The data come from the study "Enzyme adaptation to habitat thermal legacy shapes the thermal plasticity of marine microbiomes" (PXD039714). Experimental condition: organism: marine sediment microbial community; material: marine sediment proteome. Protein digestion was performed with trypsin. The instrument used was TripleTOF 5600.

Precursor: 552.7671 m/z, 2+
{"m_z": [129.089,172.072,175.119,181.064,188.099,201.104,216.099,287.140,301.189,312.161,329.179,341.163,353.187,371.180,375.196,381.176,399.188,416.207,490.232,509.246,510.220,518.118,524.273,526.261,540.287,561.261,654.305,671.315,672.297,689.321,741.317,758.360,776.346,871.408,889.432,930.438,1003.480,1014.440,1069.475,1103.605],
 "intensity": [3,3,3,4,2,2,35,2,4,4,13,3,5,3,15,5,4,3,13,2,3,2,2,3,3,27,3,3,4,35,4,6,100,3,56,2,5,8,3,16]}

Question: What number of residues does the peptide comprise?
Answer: 10 amino acid residues.

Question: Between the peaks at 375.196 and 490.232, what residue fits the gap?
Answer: The spacing of 115.036 matches aspartate (D), whose residue mass is 115.027.

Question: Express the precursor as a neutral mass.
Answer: Evaluating 2 × (m/z − 1.00728) gives 1103.520 Da.

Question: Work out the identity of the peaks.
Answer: y1 +R 175.12, y3 +AE 375.20, y4 +D 490.23, y5 +A 561.26, y6 +Q 689.32, y7 +S 776.35, y8 +L 889.43, y9 +N 1003.48, b2 +TN 216.10, b3 +L 329.18, b4 +S 416.21, y2-NH3 287.14, y6-H2O 671.32, y6-NH3 672.30, b3-NH3 312.16, b4-NH3 399.19, b5-H2O 526.26, a2 188.10, a3 301.19

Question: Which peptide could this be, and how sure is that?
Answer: TNLSQADAER, 99%

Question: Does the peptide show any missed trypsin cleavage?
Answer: Zero.

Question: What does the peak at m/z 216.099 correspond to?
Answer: The ion b2 accounts for m/z 216.099: the first 2 residues (TN), charge 1+.

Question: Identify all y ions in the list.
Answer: y1, y3, y4, y5, y6, y7, y8 and y9.

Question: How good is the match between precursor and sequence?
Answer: The theoretical value, m/z 552.7676, yields a relative error of -1.0 ppm.